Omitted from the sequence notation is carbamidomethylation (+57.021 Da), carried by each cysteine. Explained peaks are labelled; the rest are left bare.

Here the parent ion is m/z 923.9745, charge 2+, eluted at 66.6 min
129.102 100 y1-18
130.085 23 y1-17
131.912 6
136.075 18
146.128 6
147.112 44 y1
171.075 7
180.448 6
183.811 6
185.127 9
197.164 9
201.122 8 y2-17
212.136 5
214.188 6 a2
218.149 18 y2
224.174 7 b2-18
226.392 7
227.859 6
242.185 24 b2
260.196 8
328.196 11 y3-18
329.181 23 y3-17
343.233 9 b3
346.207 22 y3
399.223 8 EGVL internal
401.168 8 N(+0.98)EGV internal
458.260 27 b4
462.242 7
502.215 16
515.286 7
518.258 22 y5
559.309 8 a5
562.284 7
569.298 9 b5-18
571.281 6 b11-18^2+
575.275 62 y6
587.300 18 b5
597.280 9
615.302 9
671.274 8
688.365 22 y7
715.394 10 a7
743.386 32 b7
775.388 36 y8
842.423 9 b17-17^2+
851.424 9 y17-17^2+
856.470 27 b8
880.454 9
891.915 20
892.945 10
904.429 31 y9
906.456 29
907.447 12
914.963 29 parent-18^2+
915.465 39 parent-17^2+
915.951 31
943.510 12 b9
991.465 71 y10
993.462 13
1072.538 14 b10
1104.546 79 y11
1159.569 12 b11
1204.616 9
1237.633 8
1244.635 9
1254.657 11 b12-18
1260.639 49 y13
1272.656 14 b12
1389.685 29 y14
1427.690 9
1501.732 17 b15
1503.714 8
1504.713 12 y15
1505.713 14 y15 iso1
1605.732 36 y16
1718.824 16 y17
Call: KLTN(+0.98)EGVLSESIGGDQAK
Confidence: near certain, 99%
Modifications: deamidation on N4
Formula: C77H131N21O31
Precursor error: +1.3 ppm
Bonds covered: 15 of 17
Stretches of unproven order: G6-V7, G14-D15

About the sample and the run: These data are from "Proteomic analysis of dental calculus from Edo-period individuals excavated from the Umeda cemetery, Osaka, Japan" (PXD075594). Conditions of this sample: organism: Homo sapiens; material: dental calculus (archaeological). The digest was prepared with trypsin. Instrument and fragmentation method: Q Exactive Plus, HCD.